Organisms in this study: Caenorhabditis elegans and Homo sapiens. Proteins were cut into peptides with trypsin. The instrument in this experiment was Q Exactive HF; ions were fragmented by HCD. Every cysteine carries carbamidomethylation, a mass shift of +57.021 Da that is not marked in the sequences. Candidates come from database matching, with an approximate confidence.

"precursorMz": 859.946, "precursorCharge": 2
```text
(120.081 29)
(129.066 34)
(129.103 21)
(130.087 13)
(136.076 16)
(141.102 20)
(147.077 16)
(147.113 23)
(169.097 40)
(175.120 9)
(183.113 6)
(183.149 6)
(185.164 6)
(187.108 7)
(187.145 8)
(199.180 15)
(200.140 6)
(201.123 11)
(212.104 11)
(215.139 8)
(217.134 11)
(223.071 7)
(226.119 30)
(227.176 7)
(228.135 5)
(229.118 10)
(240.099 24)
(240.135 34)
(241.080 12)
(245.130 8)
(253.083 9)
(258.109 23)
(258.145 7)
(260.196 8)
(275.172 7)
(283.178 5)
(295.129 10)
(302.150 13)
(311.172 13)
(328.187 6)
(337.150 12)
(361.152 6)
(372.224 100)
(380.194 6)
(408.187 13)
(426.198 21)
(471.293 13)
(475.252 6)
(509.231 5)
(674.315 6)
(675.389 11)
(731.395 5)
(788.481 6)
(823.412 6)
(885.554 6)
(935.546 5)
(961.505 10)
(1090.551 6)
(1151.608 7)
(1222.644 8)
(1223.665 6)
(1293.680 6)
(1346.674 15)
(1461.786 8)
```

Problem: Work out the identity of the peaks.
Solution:
120.081,imm(F)
129.103,y_1-H2O
130.087,y_1-NH3
141.102,int(PA-CO)
147.113,y_1
169.097,int(PA)
226.119,int(QP)
240.099,b_2-H2O
240.135,int(PAA)
241.080,b_2-NH3
258.109,b_2
258.145,y_2-NH3
275.172,y_2
311.172,int(PAAA)
337.150,b_3-H2O
372.224,y_3
408.187,b_4-H2O
426.198,b_4
471.293,y_4
675.389,y_6
731.395,y_14²⁺
788.481,y_7
935.546,y_8
1151.608,y_10
1222.644,y_11
1293.680,y_12
1461.786,y_14

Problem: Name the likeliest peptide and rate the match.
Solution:
1. EQPAAADTFLGFVPQK, probability 99%

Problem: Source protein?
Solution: Neuropeptide-like peptides nlp-40 (nlp-40, Q9N4D8, Caenorhabditis elegans), residues 51 to 66.

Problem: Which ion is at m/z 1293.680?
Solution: m/z 1293.680 = y_12; the last 12 residues (AADTFLGFVPQK), charge 1+.